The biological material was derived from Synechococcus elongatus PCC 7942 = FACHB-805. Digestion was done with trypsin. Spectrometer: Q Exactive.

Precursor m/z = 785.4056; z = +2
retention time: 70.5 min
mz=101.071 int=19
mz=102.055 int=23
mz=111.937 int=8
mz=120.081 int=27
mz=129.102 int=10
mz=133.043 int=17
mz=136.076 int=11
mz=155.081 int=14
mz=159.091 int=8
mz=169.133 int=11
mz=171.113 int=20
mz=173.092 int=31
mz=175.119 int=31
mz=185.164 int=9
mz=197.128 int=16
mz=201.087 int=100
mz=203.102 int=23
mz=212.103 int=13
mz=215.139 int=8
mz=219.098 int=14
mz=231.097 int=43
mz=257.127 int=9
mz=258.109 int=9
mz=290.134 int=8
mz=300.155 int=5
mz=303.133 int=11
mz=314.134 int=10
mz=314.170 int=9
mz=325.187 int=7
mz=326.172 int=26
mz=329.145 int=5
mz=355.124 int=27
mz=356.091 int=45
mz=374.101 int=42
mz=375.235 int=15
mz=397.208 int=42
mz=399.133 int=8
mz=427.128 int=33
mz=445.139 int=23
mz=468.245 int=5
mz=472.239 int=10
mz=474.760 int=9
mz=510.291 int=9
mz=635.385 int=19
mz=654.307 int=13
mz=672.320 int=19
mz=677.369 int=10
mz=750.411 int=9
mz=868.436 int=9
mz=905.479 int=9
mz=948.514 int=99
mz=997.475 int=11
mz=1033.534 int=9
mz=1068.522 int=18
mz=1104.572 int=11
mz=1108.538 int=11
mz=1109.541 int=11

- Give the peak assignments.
  imm E at 102.06, y2-H2O at 201.09, a2 at 203.10, y2 at 219.10, b2 at 231.10, int. GAE at 258.11, y3 at 290.13, int. ELG at 300.16, int. EAI at 314.17, b3-H2O at 326.17, int. GAEA at 329.15, int. EAPV at 397.21, b5 at 472.24, int. PVEAI at 510.29, b7-H2O at 654.31, b7 at 672.32, b9 at 868.44, b10 at 997.48, b11 at 1068.52

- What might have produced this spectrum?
  1) TELGAEAPVEAIVAEA (high)